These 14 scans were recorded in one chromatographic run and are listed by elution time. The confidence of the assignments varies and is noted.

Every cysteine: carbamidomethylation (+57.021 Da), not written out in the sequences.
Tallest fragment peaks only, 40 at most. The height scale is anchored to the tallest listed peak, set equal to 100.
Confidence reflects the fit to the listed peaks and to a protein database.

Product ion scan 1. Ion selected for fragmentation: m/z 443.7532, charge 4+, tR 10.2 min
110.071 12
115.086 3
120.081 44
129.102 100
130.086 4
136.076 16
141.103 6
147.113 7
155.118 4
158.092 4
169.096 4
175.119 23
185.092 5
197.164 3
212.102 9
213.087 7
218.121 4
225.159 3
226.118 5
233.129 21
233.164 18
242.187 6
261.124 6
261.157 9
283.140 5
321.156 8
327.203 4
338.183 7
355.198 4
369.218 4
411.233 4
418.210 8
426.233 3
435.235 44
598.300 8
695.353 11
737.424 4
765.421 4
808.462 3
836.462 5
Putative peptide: LKPNAKPSGLAPYPYR
How sure: 0.90
Modified residues: none
Formula: C83H130N22O21
Precursor mass error: +3.2 ppm
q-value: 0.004
Peak identities:
- 136.076: Y immonium
- 158.092: y1-NH3
- 175.119: y1
- 218.121: y3++
- 225.159: b2-NH3
- 242.187: b2
- 283.140: internal PNA
- 321.156: y2-NH3
- 338.183: y2
- 355.198: internal PSGL
- 411.233: internal KPNA
- 418.210: y3-NH3
- 426.233: internal PSGLA
- 435.235: y3
- 598.300: y4
- 695.353: y5

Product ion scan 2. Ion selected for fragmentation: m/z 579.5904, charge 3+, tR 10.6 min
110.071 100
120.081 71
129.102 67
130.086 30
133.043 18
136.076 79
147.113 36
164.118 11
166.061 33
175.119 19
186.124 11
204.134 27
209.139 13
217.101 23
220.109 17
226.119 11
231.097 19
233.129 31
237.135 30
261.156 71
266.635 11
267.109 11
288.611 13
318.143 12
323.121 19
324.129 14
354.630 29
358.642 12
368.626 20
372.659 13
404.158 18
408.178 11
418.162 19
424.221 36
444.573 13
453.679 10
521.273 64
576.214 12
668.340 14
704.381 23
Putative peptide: VHEGHDCAYFPYGGK
How sure: 0.99
Modified residues: only the fixed ones
Formula: C78H105N21O23S
Precursor mass error: +4.6 ppm
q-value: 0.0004
Peak identities:
- 110.071: H immonium
- 120.081: F immonium
- 129.102: y1-H2O
- 130.086: y1-NH3
- 133.043: C(cam) immonium
- 136.076: Y immonium
- 147.113: y1
- 186.124: y2-H2O
- 204.134: y2
- 209.139: a2
- 237.135: b2
- 261.156: y3
- 267.109: internal HE
- 318.143: internal PYG
- 324.129: internal HEG
- 418.162: b7++
- 424.221: y4
- 453.679: b8++
- 521.273: y5
- 668.340: y6

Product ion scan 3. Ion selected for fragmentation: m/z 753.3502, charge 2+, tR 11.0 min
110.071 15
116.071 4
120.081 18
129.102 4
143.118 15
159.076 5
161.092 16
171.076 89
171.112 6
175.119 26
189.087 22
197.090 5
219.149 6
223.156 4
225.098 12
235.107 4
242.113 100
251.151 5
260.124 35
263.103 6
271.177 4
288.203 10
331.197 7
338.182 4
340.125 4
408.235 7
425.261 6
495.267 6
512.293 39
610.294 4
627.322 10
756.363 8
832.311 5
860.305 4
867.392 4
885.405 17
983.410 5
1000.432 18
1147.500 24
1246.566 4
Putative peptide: TSAVFDEEDSHIR
How sure: 0.99
Modified residues: none
Formula: C63H96N18O25
Precursor mass error: +4.3 ppm
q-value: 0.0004
Peak identities:
- 110.071: H immonium
- 120.081: F immonium
- 143.118: internal AV-CO
- 159.076: internal SA
- 161.092: a2
- 171.076: b2-H2O
- 171.112: internal AV
- 175.119: y1
- 189.087: b2
- 223.156: internal HI-CO
- 225.098: internal SH
- 235.107: internal FD-CO
- 242.113: b3-H2O
- 251.151: internal HI
- 260.124: b3
- 263.103: internal FD
- 271.177: y2-NH3
- 288.203: y2
- 338.182: internal SHI
- 340.125: internal DSH
- 408.235: y3-NH3
- 425.261: y3
- 495.267: y4-NH3
- 512.293: y4
- 610.294: y5-NH3
- 627.322: y5
- 756.363: y6
- 867.392: y7-H2O
- 885.405: y7
- 983.410: y8-NH3
- 1000.432: y8
- 1147.500: y9
- 1246.566: y10

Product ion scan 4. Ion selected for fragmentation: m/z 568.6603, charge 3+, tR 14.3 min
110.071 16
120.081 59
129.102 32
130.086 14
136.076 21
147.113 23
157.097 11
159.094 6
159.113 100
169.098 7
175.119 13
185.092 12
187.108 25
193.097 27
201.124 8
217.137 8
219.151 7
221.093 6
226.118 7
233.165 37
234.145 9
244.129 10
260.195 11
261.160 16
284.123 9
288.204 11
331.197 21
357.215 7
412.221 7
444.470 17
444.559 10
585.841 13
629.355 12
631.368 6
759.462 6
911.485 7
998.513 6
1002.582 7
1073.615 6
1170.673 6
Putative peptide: SVFLSPADKKEELLK
How sure: 0.99
Modified residues: none
Formula: C78H130N18O24
Precursor mass error: +5.0 ppm
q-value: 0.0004
Peak identities:
- 120.081: F immonium
- 129.102: y1-H2O
- 130.086: y1-NH3
- 147.113: y1
- 157.097: internal SP-CO
- 159.113: a2
- 169.098: b2-H2O
- 185.092: internal SP
- 187.108: b2
- 201.124: internal LS
- 233.165: internal FL-CO
- 244.129: internal DK
- 260.195: y2
- 261.160: internal FL
- 284.123: internal PAD
- 412.221: internal PADK
- 585.841: y10++
- 629.355: y11++
- 631.368: y5
- 759.462: y6
- 1002.582: y8
- 1170.673: y10

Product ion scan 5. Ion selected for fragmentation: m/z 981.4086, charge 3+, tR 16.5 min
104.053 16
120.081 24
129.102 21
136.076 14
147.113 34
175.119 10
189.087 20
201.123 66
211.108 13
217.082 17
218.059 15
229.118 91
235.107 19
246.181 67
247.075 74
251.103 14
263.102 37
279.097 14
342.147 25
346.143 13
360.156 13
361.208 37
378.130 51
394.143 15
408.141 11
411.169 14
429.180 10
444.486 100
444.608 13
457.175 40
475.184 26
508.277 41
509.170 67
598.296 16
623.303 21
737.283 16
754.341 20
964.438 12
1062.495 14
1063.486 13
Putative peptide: SEGCGCVDYEFSPGTSFPEHTHAQDK
How sure: 0.60
Runners-up: none of these [0.40]
Peak identities:
- 120.081: F immonium
- 129.102: y1-H2O
- 136.076: Y immonium
- 147.113: y1
- 189.087: a2
- 217.082: b2
- 598.296: y5
- 1062.495: y9

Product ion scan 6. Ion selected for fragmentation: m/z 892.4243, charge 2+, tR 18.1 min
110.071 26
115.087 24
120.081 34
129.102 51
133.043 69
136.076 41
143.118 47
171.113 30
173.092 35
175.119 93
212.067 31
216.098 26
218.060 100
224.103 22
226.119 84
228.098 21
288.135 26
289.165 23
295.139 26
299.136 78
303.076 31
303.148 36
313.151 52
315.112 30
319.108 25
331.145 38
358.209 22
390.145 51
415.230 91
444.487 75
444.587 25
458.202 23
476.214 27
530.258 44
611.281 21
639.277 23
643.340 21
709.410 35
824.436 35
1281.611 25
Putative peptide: ATCGIPQSYYIDGPNK
How sure: 0.90
Modified residues: only the fixed ones
Formula: C78H118N20O26S
Precursor mass error: +5.2 ppm
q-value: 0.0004
Peak identities:
- 129.102: y1-H2O
- 133.043: C(cam) immonium
- 136.076: Y immonium
- 173.092: b2
- 295.139: internal PQS-H2O
- 313.151: internal PQS
- 315.112: b3-H2O
- 319.108: internal TCG
- 331.145: internal CGI
- 358.209: y3
- 390.145: b4
- 415.230: y4
- 476.214: internal PQSY
- 530.258: y5
- 639.277: internal PQSYY
- 643.340: y6
- 1281.611: y11

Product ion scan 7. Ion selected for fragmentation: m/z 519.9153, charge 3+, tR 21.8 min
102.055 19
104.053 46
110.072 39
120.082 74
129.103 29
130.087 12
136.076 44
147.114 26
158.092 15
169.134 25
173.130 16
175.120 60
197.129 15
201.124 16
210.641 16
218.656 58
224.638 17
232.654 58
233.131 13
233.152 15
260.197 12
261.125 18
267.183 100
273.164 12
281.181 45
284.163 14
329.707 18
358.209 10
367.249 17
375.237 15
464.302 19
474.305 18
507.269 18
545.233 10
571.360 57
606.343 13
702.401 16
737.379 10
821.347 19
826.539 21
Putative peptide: RDDGTFEMVQGFR
How sure: 0.90
Modified residues: none
Formula: C66H100N20O22S
Precursor mass error: +12.8 ppm
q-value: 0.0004
Peak identities:
- 102.055: E immonium
- 104.053: M immonium
- 120.082: F immonium
- 158.092: y1-NH3
- 175.120: y1
- 507.269: y4
- 545.233: b5
- 606.343: y5
- 737.379: y6
- 821.347: b7

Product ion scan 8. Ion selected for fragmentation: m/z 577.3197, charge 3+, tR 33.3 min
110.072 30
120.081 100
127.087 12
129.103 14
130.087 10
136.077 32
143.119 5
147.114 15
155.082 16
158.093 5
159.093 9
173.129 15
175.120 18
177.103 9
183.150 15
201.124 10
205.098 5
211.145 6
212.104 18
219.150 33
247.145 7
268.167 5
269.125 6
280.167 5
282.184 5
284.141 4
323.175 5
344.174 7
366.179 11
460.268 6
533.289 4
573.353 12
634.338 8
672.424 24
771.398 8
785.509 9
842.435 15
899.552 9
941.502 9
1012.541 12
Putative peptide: FVGFGPIAVAHTMGGLR
How sure: 0.99
Modified residues: none
Formula: C80H124N22O19S
Precursor mass error: +13.8 ppm
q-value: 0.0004
Peak identities:
- 110.072: H immonium
- 120.081: F immonium
- 127.087: internal GP-CO
- 155.082: internal GP
- 158.093: y1-NH3
- 175.120: y1
- 177.103: internal GF-CO
- 183.150: internal PI-CO
- 205.098: internal GF
- 211.145: internal PI
- 219.150: a2
- 247.145: b2
- 268.167: internal GPI
- 282.184: internal PIA
- 533.289: y5
- 634.338: y6
- 771.398: y7
- 842.435: y8
- 941.502: y9
- 1012.541: y10

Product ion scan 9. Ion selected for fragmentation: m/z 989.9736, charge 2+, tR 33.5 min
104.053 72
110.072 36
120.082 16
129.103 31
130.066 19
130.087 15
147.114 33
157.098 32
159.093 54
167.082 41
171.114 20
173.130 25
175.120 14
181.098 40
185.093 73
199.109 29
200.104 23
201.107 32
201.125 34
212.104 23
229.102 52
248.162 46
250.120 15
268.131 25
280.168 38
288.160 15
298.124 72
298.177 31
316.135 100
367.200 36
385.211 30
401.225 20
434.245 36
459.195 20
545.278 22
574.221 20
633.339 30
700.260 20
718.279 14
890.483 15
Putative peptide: MPSLSPTMEDGSIAQWTK
How sure: 0.90
Modified residues: none
Formula: C85H135N21O29S2
Precursor mass error: +7.6 ppm
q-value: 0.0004
Peak identities:
- 104.053: M immonium
- 129.103: y1-H2O
- 130.087: y1-NH3
- 147.114: y1
- 157.098: internal PS-CO
- 159.093: W immonium
- 167.082: internal PS-H2O
- 171.114: internal PT-CO
- 173.130: internal SL-CO
- 181.098: internal PT-H2O
- 185.093: internal PS
- 199.109: internal PT
- 200.104: internal AQ
- 201.107: a2
- 201.125: internal SL
- 229.102: b2
- 248.162: y2
- 280.168: internal PSL-H2O
- 288.160: internal SLS
- 298.124: b3-H2O
- 298.177: internal PSL
- 316.135: b3
- 385.211: internal PSLS
- 434.245: y3
- 459.195: internal PTME
- 545.278: y4-NH3
- 574.221: internal PTMED
- 633.339: y5
- 890.483: y8

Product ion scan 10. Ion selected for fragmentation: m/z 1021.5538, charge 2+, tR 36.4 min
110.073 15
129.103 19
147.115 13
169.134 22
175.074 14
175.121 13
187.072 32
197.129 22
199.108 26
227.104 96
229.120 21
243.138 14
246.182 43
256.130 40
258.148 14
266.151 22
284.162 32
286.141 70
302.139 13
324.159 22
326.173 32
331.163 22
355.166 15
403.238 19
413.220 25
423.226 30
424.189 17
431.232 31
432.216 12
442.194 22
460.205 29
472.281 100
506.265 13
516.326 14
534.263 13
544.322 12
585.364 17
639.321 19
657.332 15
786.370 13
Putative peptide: SSVGEVIEPEPVSFIPEVK
How sure: 0.90
Modified residues: none
Formula: C93H148N20O31
Precursor mass error: +15.2 ppm
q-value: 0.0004
Peak identities:
- 129.103: y1-H2O
- 147.115: y1
- 175.074: b2
- 246.182: y2
- 256.130: b3-H2O
- 266.151: internal PVS-H2O
- 284.162: internal PVS
- 286.141: internal VGE
- 324.159: internal PEP
- 326.173: internal EPV
- 331.163: b4
- 423.226: internal PEPV
- 431.232: internal PVSF
- 442.194: b5-H2O
- 460.205: b5
- 472.281: y4
- 585.364: y5
- 657.332: internal PEPVSF

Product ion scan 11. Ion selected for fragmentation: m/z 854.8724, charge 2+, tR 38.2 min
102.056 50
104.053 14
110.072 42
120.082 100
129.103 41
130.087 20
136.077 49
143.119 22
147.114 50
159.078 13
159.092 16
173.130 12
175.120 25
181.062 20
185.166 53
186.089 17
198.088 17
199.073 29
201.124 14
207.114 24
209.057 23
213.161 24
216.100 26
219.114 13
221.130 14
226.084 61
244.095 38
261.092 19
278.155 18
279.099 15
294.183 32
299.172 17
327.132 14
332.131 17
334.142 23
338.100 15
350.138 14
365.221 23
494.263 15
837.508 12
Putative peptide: ENEGGTFADYMEAFK
How sure: 0.90
Modified residues: none
Formula: C75H105N17O27S
Precursor mass error: +12.6 ppm
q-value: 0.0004
Peak identities:
- 102.056: a1
- 104.053: M immonium
- 120.082: F immonium
- 129.103: y1-H2O
- 130.087: y1-NH3
- 136.077: Y immonium
- 147.114: y1
- 159.078: internal GT
- 216.100: a2
- 219.114: internal FA
- 226.084: b2-H2O
- 244.095: b2
- 261.092: internal ME
- 279.099: internal DY
- 294.183: y2
- 332.131: internal MEA
- 334.142: internal FAD
- 350.138: internal ADY
- 365.221: y3
- 494.263: y4

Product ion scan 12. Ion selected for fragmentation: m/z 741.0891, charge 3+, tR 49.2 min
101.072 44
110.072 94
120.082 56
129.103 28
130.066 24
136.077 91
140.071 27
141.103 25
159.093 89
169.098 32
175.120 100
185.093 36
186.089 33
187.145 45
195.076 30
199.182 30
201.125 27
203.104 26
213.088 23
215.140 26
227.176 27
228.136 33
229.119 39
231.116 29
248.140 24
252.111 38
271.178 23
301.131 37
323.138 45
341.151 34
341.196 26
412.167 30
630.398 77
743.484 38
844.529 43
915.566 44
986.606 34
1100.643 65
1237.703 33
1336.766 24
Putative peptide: ETQWNLLVHNAATIGSVVLR
How sure: 0.90
Modified residues: none
Formula: C99H161N29O29
Precursor mass error: +19.8 ppm
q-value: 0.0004
Peak identities:
- 101.072: Q immonium
- 110.072: H immonium
- 159.093: W immonium
- 175.120: y1
- 186.089: internal NA
- 187.145: internal TI-CO
- 199.182: internal LL-CO
- 203.104: a2
- 213.088: b2-H2O
- 215.140: internal TI
- 227.176: internal LL
- 228.136: internal NL
- 252.111: internal HN
- 271.178: y2-NH3
- 301.131: internal WN
- 341.151: b3-H2O
- 630.398: y6
- 743.484: y7
- 844.529: y8
- 915.566: y9
- 986.606: y10
- 1100.643: y11
- 1237.703: y12
- 1336.766: y13

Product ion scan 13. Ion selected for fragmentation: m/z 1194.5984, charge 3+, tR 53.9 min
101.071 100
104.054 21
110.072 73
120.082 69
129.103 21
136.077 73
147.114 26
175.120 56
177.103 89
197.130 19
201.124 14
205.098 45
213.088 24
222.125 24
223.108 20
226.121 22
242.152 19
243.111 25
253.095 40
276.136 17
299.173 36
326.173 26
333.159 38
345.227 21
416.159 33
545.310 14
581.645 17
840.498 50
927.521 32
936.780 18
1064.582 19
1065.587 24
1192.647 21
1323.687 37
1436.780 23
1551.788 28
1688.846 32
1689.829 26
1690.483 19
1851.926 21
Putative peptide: GFQMNTSYYNQLGLLYHDIMQHSPVVAEAVR
How sure: 0.90
Modified residues: none
Formula: C160H241N43O47S2
Precursor mass error: +14.0 ppm
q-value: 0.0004
Peak identities:
- 101.071: Q immonium
- 104.054: M immonium
- 110.072: H immonium
- 120.082: F immonium
- 136.077: Y immonium
- 175.120: y1
- 177.103: a2
- 197.130: internal PV
- 205.098: b2
- 242.152: internal QL
- 243.111: internal NQ
- 253.095: internal HD
- 276.136: internal FQ
- 299.173: internal QLG
- 333.159: b3
- 345.227: y3
- 416.159: internal YHD
- 545.310: y5
- 840.498: y8
- 927.521: y9
- 1064.582: y10
- 1065.587: y10 isotope
- 1192.647: y11
- 1323.687: y12
- 1436.780: y13
- 1551.788: y14
- 1688.846: y15
- 1851.926: y16

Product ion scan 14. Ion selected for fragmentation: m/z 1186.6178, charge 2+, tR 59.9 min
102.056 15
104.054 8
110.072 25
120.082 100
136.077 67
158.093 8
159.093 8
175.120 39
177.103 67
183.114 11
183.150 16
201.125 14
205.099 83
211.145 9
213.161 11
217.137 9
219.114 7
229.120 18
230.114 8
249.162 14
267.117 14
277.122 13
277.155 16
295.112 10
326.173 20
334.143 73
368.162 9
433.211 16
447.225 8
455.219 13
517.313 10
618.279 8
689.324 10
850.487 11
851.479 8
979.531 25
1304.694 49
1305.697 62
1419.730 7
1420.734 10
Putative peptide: GFEVLYMLDPIDEYAVTQLR
How sure: 0.90
Modified residues: none
Formula: C109H166N24O33S
Precursor mass error: +18.6 ppm
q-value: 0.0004
Peak identities:
- 102.056: E immonium
- 104.054: M immonium
- 120.082: F immonium
- 136.077: Y immonium
- 158.093: y1-NH3
- 175.120: y1
- 177.103: a2
- 183.114: internal VT-H2O
- 183.150: internal PI-CO
- 201.125: internal VT
- 205.099: b2
- 211.145: internal PI
- 213.161: internal VL
- 229.120: internal EV
- 230.114: internal TQ
- 249.162: internal LY-CO
- 267.117: internal YM-CO
- 277.122: internal FE
- 277.155: internal LY
- 295.112: internal YM
- 326.173: internal LDP
- 334.143: b3
- 433.211: b4
- 455.219: internal PIDE
- 517.313: y4
- 618.279: internal PIDEY
- 689.324: internal PIDEYA
- 850.487: y7
- 979.531: y8
- 1304.694: y11
- 1305.697: y11 isotope
- 1419.730: y12
- 1420.734: y12 isotope

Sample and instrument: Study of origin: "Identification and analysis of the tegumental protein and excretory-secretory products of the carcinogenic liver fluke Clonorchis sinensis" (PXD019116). Species listed for the study: Rattus norvegicus and Clonorchis sinensis. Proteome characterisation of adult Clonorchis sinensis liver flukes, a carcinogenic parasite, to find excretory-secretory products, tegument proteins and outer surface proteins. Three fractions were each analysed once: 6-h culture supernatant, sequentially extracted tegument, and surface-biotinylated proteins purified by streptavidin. Experimental condition: time: adult stage. The enzyme used for digestion was trypsin. The instrument used was LTQ Orbitrap Elite.